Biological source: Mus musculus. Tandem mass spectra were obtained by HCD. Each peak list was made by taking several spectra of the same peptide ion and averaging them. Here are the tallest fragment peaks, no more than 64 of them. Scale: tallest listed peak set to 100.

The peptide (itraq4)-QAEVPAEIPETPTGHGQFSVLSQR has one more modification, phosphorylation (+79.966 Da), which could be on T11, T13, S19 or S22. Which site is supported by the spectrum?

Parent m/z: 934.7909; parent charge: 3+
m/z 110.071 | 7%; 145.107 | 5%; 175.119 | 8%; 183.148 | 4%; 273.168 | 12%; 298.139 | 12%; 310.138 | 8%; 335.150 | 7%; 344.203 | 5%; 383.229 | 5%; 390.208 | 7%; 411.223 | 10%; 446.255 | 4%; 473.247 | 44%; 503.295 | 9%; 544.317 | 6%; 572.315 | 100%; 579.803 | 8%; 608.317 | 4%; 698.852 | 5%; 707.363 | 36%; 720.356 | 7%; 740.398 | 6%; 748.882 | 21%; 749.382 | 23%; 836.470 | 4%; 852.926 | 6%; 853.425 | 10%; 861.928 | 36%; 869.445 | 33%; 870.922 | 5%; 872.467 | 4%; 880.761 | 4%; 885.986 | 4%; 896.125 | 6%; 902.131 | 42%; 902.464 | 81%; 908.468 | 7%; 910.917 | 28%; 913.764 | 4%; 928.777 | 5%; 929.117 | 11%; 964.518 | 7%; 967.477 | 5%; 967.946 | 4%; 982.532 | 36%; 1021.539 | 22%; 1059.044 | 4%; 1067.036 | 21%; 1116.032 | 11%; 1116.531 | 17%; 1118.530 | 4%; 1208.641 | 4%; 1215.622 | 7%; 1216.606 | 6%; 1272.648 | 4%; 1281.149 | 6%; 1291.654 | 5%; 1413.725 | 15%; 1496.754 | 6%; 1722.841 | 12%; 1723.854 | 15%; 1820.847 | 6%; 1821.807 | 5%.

Localized to T11: (itraq4)-QAEVPAEIPET(ph)PTGHGQFSVLSQR. The assignment to T11 agrees with y13^2+ at 707.363 and y13 at 1413.725, while the assignment to T13 does not. What is seen for y13^2+ at 707.363, y9 at 1021.539 and y13 at 1413.725 fits T11 and does not fit S19. y13^2+ at 707.363, y9 at 1021.539 and y13 at 1413.725: consistent with T11, not with S22.

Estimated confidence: 99%
Fragment annotation: 110.071 = Imm-H | 145.107 = whole tag | 175.119 = y1 | 273.168 = b1 | 298.139 = internal-PAE | 344.203 = b2 | 390.208 = y3 | 411.223 = internal-PAEI | 473.247 = b3 | 503.295 = y4 | 544.317 = a4 | 572.315 = b4 | 579.803 = y10^2+ | 608.317 = y11^2+ | 698.852 = y13-NH3^2+ | 707.363 = y13^2+ | 740.398 = b6 | 748.882 = y14-H3PO4^2+ | 749.382 = y14-H3PO4^2+ iso1 | 836.470 = y7 | 861.928 = y16-H3PO4^2+ | 869.445 = b7 | 870.922 = b16-H3PO4^2+ | 902.131 = prec-H3PO4^3+ | 902.464 = prec-H3PO4^3+ iso1 | 910.917 = y16^2+ | 928.777 = prec-H2O^3+ | 929.117 = prec-NH3^3+ | 964.518 = y8 | 982.532 = b8 | 1021.539 = y9 | 1067.036 = y20-H3PO4^2+ | 1116.032 = y20^2+ | 1116.531 = y20^2+ iso1 | 1208.641 = b10 | 1215.622 = y11 | 1216.606 = y23-H3PO4^2+ | 1291.654 = b11-H3PO4 | 1413.725 = y13 | 1496.754 = y14-H3PO4 | 1722.841 = y16-H3PO4 | 1723.854 = y16-H3PO4 iso1 | 1820.847 = y16 | 1821.807 = b16-NH3